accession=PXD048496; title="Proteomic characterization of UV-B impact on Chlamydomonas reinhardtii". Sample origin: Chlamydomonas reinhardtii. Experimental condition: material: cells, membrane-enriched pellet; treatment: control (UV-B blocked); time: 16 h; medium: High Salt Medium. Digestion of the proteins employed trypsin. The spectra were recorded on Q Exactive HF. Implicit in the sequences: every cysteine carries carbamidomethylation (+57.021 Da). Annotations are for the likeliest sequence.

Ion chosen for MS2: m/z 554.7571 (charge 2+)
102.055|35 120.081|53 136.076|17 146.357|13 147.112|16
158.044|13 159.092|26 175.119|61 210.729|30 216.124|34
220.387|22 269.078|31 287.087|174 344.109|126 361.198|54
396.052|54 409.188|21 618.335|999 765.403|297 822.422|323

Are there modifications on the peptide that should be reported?
Yes, this peptide has formylation on the N-terminus.

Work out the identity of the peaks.
175.119 -> y1 | 361.198 -> y2 | 618.335 -> y5 | 765.403 -> y6 | 822.422 -> y7 | 158.044 -> b1 | 287.087 -> b2 | 344.109 -> b3 | 269.078 -> b2-H2O | 102.055 -> E immonium | 120.081 -> F immonium | 159.092 -> W immonium

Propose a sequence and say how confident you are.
{"[+27.9949]-EEGFGSLWR": "90%"}

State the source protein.
ADP,ATP carrier protein (ABT, P27080), residues 65 to 73.

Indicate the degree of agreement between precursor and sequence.
Computed m/z 554.7565, giving +1.0 ppm error.